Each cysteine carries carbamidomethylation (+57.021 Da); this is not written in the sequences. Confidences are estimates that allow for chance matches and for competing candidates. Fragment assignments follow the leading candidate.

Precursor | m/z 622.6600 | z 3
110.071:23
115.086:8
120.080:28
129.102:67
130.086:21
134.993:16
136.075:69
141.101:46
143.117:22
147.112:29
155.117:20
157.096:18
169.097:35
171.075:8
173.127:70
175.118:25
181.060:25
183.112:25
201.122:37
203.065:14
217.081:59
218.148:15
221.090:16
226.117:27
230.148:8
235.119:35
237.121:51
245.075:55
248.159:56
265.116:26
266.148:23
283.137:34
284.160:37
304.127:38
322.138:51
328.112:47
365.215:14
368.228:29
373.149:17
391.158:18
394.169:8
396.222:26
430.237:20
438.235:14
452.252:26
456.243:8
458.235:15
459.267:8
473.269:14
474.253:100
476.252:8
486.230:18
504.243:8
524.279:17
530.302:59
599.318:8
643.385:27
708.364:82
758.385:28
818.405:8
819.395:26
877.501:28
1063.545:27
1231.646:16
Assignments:
y1 +K: 147.11
y2 +T: 248.16
y4 +PQ[Deamidated]: 474.25
y6 +PH: 708.36
y10: 1063.55
y12 +PA: 1231.65
b2 +IS: 201.12
y1-H2O: 129.10
y1-NH3: 130.09
y2-H2O: 230.15
y4-H2O: 456.24
y7-H2O: 818.41
y7-NH3: 819.40
b2-H2O: 183.11
b3-H2O: 284.16
b5-H2O: 504.24
a2: 173.13
PAG internal: 226.12
PAGG internal: 283.14
TYG-H2O internal: 304.13
TYG internal: 322.14
GIQP internal: 396.22
PAGGIQ internal: 524.28
imm. H: 110.07
imm. Y: 136.08
Best candidate: ISTYGLPAGGIQPHPQ[Deamidated]TK [0.90]
PTMs: deamidation on Q16
Chemical formula: C84H132N22O26
Mass error: -5.4 ppm
Intensity explained: 49%
Cleavages seen: 7 of 17
From protein: CD2-associated protein (CD2AP, Q9Y5K6)
Organism: Homo sapiens
Observed mass: 1864.958 Da

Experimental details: The sample is from Homo sapiens. Proteins were proteolysed with trypsin. Precursor fragmentation: HCD.